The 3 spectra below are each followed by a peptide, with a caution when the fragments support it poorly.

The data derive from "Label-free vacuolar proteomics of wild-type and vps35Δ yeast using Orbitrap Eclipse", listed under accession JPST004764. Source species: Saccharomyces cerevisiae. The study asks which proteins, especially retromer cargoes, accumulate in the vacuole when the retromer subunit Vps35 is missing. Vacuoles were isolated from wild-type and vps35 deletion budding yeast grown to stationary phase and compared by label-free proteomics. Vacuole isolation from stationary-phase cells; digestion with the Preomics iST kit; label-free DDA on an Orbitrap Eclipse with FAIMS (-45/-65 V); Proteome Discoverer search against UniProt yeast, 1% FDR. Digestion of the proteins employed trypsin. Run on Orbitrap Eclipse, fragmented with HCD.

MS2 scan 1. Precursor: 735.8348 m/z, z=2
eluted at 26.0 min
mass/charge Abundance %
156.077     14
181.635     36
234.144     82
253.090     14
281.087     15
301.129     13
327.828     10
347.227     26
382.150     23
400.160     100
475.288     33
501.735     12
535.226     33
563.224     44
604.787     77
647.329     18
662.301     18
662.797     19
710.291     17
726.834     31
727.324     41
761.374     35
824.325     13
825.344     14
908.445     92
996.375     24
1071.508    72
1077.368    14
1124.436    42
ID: FDHYFNGDQISK (confidence 0.99)
Peak assignments:
m/z 400.160: b3
m/z 908.445: y8
m/z 234.144: y2
m/z 604.787: y10 2+
m/z 1071.508: y9
m/z 563.224: b4
m/z 1124.436: b9
m/z 727.324: precursor-NH3 2+
m/z 761.374: y7
m/z 475.288: y4
m/z 535.226: a4
m/z 726.834: precursor-H2O 2+
m/z 347.227: y3
m/z 996.375: b8
m/z 382.150: b3-H2O
m/z 662.797: y11 2+ 13C
m/z 647.329: y6
m/z 662.301: y11 2+
m/z 710.291: b5
m/z 253.090: int. DH
m/z 301.129: int. HY
m/z 824.325: b6

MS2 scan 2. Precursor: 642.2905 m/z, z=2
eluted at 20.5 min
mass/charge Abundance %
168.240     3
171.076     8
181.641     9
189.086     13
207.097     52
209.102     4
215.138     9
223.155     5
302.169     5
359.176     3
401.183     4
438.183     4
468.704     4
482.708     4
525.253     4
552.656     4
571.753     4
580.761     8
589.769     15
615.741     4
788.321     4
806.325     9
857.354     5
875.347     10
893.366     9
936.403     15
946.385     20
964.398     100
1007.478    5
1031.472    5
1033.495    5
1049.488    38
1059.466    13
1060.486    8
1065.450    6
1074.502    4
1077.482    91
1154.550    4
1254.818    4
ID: EFEREDSAITS (confidence 0.99)
Peak assignments:
m/z 964.398: b8
m/z 1077.482: b9
m/z 207.097: y2
m/z 1049.488: a9
m/z 946.385: b8-H2O
m/z 589.769: b10 2+
m/z 936.403: a8
m/z 189.086: y2-H2O
m/z 1059.466: b9-H2O
m/z 875.347: b7-H2O
m/z 806.325: b6
m/z 215.138: int. IT
m/z 893.366: b7
m/z 580.761: b10-H2O 2+
m/z 1007.478: y9
m/z 302.169: y3-H2O
m/z 482.708: b8 2+
m/z 438.183: b7-H2O 2+
m/z 788.321: b6-H2O
m/z 1154.550: y10

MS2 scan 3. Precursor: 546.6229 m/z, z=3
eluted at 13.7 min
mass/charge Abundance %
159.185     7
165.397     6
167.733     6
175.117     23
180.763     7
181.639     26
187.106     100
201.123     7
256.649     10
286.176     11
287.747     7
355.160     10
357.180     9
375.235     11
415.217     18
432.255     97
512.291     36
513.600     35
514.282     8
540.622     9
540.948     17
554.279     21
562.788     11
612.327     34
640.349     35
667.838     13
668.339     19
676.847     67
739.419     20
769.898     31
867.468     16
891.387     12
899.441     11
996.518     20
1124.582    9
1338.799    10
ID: VK(cm)EVQEQVQHTVR (confidence 0.75)
Peak assignments:
m/z 676.847: y11 2+
m/z 512.291: y4
m/z 513.600: y12 3+
m/z 640.349: y5
m/z 612.327: y10 2+
m/z 769.898: y12 2+
m/z 175.117: y1
m/z 554.279: y9-NH3 2+
m/z 739.419: y6
m/z 996.518: y8
m/z 668.339: y11-NH3 2+
m/z 415.217: b3
m/z 540.948: precursor-NH3 3+
m/z 867.468: y7
m/z 667.838: y11-H2O 2+
m/z 562.788: y9 2+
m/z 375.235: y3
m/z 286.176: b2
m/z 899.441: b7
m/z 256.649: y4 2+
m/z 540.622: precursor-H2O 3+
m/z 1124.582: y9
m/z 514.282: b4
m/z 201.123: int. TV